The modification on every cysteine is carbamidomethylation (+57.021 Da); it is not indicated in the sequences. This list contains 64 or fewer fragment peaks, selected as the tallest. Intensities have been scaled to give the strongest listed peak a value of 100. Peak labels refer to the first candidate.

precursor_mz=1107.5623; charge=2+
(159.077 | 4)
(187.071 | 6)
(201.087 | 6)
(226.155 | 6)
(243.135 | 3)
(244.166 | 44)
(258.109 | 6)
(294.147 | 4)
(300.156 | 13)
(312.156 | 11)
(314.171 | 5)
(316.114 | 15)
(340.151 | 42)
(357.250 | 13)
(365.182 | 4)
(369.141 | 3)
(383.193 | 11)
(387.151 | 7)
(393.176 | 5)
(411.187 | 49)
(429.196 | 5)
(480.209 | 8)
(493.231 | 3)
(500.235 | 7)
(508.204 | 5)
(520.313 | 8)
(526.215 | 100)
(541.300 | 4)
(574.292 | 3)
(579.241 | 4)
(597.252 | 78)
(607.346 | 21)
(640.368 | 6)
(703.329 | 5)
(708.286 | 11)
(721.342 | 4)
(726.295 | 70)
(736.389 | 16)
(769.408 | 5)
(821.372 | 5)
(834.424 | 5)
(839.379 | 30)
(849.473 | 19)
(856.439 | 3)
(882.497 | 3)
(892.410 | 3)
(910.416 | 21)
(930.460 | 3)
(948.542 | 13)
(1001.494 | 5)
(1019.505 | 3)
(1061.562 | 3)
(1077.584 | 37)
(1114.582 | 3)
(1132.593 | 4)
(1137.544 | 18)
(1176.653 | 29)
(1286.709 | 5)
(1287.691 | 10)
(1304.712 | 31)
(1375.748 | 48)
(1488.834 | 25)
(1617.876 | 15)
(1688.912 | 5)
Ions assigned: 526.22 b5 | 597.25 b6 | 726.30 b7 | 411.19 b4 | 1375.75 y12 | 244.17 y2 | 340.15 b3 | 1077.58 y9 | 1304.71 y11 | 839.38 b8 | 1176.65 y10 | 1488.83 y13 | 607.35 y5 | 910.42 b9 | 849.47 y7 | 1137.54 b11 | 736.39 y6 | 316.11 internal DAE | 1617.88 y14 | 357.25 y3 | 948.54 y8 | 300.16 internal DLA | 708.29 b7-H2O | 383.19 a4 | 312.16 a3 | 1287.69 y11-NH3 | 520.31 y4 | 387.15 internal ADAE | 201.09 internal AE | 226.16 y2-H2O | 258.11 internal ADA | 187.07 internal AD | 1688.91 y15 | 314.17 internal AEL | 508.20 b5-H2O | 393.18 b4-H2O | 1286.71 y11-H2O | 821.37 b8-H2O | 429.20 internal DAEL | 579.24 b6-H2O | 159.08 internal AD-CO | 892.41 b9-H2O | 493.23 internal LESY | 243.14 internal EL
Sequence: [Gln->pyro-Glu]-QDLADAELAQVEVLESYLPK
Match confidence: secure, 99%
Modifications: cyclisation to pyroglutamate on the N-terminus; Chemical formula: C99H156N22O35; Monoisotopic mass: 2213.1103 Da; Matched intensity: 91%; Backbone bonds with an ion: 16 of 19; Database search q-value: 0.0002; Source protein: YqeY family protein (PBR_2748, D8DZ35); Taxon: Segatella baroniae; Observed mass: 2213.110 Da; Order taken from the database: Q1-L3, P19-K20

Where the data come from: Organism(s): Segatella baroniae B14. Recorded for this sample: strain: B14; material: cells; medium: M2-B. Cleaved with trypsin. Acquired on Q Exactive HF with HCD.